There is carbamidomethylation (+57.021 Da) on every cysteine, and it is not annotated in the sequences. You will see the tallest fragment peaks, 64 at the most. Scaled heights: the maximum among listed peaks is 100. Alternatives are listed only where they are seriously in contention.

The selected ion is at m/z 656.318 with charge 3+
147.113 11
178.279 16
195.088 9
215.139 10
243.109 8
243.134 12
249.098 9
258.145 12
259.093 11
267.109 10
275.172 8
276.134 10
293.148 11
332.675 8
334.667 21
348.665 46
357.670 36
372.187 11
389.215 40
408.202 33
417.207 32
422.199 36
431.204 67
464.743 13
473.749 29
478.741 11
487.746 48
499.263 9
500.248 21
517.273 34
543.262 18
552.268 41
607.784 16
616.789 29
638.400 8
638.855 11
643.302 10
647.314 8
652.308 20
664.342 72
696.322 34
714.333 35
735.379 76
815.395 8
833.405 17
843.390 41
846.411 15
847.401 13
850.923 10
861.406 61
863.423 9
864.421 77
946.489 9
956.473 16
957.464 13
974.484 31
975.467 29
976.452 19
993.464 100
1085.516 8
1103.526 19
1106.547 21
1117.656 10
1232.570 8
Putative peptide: EHRYQFIEEAFQNQK
Confidence in the match: 0.50
Runners-up: EHRYQFLEEAFQNQK (prob. 0.50)
Observed mass: 1965.932 Da
Fragment annotation (first sequence): y1 = 147.113 | internal-IE-CO = 215.139 | internal-QN = 243.109 | internal-IE = 243.134 | b2-H2O = 249.098 | y2-NH3 = 258.145 | internal-EE = 259.093 | b2 = 267.109 | y2 = 275.172 | internal-QF = 276.134 | y5²⁺ = 332.675 | b5-H2O²⁺ = 348.665 | b5²⁺ = 357.670 | y3-NH3 = 372.187 | y3 = 389.215 | b6-H2O²⁺ = 422.199 | b6²⁺ = 431.204 | b7-H2O²⁺ = 478.741 | b7²⁺ = 487.746 | y4-H2O = 499.263 | y4-NH3 = 500.248 | y4 = 517.273 | b8-H2O²⁺ = 543.262 | b8²⁺ = 552.268 | b9-H2O²⁺ = 607.784 | b9²⁺ = 616.789 | b10-H2O²⁺ = 643.302 | y5-NH3 = 647.314 | b10²⁺ = 652.308 | y5 = 664.342 | b5-H2O = 696.322 | b5 = 714.333 | y6 = 735.379 | a6 = 833.405 | b6-H2O = 843.390 | y7-H2O = 846.411 | y7-NH3 = 847.401 | y13²⁺ = 850.923 | b6 = 861.406 | y7 = 864.421 | a7 = 946.489 | b7-H2O = 956.473 | b7-NH3 = 957.464 | b7 = 974.484 | y8 = 993.464 | b8-H2O = 1085.516 | b8 = 1103.526 | y9 = 1106.547 | b9 = 1232.570

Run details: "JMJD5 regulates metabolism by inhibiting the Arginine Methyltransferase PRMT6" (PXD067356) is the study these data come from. The study covers Homo sapiens and Mus musculus. Experimental condition: genotype: JMJD5 wild type. enzyme=trypsin. The measurements used Orbitrap Fusion Lumos as the mass spectrometer and HCD for fragmentation.